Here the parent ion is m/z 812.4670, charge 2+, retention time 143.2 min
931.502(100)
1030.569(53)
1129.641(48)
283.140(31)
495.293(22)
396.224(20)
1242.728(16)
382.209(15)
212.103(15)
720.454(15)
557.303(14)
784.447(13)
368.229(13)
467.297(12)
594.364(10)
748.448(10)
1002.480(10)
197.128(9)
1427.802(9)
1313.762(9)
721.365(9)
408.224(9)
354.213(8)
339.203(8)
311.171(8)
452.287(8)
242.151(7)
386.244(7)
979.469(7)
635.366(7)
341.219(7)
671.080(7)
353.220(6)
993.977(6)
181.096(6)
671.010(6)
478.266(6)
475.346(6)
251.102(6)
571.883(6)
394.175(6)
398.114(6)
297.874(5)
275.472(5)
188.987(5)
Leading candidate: VPNALVVPIQSVTMR (99%)
Modifications: none
Chemical formula: C72H126N20O20S
Calculated monoisotopic mass: 1622.9178 Da
Matched intensity: 68%
Bond coverage: 7 of 14
Protein: Membrane fusion efflux protein, putative (CT1348, Q8KCR5)
Protein positions: 314-328
Taxon: Chlorobaculum tepidum
Order taken from the database: V1-P2, P8-I9, Q10-R15
Ion assignments: 197.128 is b2 | 212.103 is internal PN | 242.151 is internal IQ | 283.140 is internal PNA | 311.171 is b3 | 339.203 is internal PIQ | 354.213 is a4 | 382.209 is b4 | 396.224 is internal PNAL | 467.297 is a5 | 478.266 is b5-NH3 | 495.293 is b5 | 594.364 is b6 | 721.365 is y6 | 931.502 is y8 | 1030.569 is y9 | 1129.641 is y10 | 1242.728 is y11 | 1313.762 is y12 | 1427.802 is y13

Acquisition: The sample derives from Chlorobaculum tepidum TLS. The sample: material: whole cell lysate; time: 40 hours post incubation. Proteins were cut into peptides with trypsin. Acquired with HCD fragmentation.